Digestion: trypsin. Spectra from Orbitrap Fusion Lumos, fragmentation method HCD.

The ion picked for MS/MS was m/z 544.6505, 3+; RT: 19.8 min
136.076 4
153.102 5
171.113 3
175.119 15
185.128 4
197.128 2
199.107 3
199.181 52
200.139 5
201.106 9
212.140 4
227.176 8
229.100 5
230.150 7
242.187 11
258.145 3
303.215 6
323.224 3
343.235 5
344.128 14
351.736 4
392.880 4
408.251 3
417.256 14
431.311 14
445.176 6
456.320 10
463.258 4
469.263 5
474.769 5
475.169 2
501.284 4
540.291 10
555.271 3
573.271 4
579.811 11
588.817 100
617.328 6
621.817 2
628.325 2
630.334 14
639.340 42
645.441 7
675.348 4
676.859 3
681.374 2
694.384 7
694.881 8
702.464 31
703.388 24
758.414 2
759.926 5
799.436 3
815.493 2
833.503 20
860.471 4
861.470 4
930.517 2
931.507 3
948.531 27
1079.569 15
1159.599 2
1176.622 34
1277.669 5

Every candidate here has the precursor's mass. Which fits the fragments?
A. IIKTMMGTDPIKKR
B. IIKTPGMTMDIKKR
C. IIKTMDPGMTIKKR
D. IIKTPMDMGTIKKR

Result: D, IIKTPMDMGTIKKR. Totals of matched b and y ions: 11 for A, 13 for B, 16 for C and 22 for D.

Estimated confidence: firm, 99%
Fragment ions: y10²⁺ 588.817, a2 199.181, y11²⁺ 639.340, y10 1176.622, y6 702.464, y8 948.531, y12²⁺ 703.388, y7 833.503, y9 1079.569, y1 175.119, y7²⁺ 417.256, internal PMD 344.128, y11-H2O²⁺ 630.334, y3 431.311, internal IK 242.187, y10-H2O²⁺ 579.811, b4 456.320, y9²⁺ 540.291, internal PM-CO 201.106, y12-NH3²⁺ 694.881, b2 227.176, y5 645.441, y12-H2O²⁺ 694.384, internal KT 230.150, y2 303.215, internal TPMD 445.176, y11 1277.669, y8²⁺ 474.769, y12³⁺ 469.263, y13²⁺ 759.926, internal IKT 343.235, internal PM 229.100, y6²⁺ 351.736, internal KT-H2O 212.140, y5²⁺ 323.224, internal TP 199.107, y8-NH3 931.507, b7 799.436, internal TP-CO 171.113, y7-H2O²⁺ 408.251, internal PMDM 475.169, y7-H2O 815.493, y8-H2O 930.517, y10-NH3 1159.599